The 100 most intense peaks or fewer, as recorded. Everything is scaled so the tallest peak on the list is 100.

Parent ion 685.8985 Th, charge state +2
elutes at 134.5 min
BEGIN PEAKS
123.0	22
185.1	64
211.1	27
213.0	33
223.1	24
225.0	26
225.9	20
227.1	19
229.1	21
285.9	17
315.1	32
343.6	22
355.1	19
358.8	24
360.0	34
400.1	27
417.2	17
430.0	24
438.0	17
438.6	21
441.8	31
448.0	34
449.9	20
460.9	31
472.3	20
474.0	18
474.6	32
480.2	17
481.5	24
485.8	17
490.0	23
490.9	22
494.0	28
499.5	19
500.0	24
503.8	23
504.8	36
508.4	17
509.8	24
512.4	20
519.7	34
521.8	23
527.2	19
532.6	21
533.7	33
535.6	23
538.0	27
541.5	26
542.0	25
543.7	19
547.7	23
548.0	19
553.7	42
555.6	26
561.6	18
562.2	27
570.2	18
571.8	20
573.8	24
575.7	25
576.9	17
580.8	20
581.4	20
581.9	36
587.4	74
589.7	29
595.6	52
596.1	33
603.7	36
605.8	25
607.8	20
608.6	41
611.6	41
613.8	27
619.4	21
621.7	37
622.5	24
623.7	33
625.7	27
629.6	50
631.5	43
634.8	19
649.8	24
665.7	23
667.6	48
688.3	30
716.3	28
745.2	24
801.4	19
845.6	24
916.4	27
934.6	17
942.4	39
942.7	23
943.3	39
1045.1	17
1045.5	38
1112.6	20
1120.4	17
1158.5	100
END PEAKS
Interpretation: VLLEDLSLAELR
Confidence in the match: 0.90
Modified residues: none
Formula: C61H107N15O20
Mass error: +0.6 ppm
Share of listed intensity explained: 13%
Peak annotations: 185.1 [a2] | 213.0 [b2] | 400.1 [y3-NH3] | 417.2 [y3] | 570.2 [b5] | 688.3 [y6] | 801.4 [y7] | 916.4 [y8] | 1045.5 [y9] | 1158.5 [y10]

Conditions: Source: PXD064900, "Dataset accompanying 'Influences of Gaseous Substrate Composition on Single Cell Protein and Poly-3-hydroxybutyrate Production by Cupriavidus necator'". The biological source of the sample is Cupriavidus necator H16. Experimental condition: strain: H16 (ATCC 17699); material: cell pellet; medium: defined minimal medium DSM 55 modified. The proteins were cleaved with trypsin. The measurements were made on Orbitrap Fusion Lumos. Fragments were measured at unit resolution, so match them within 0.5 m/z.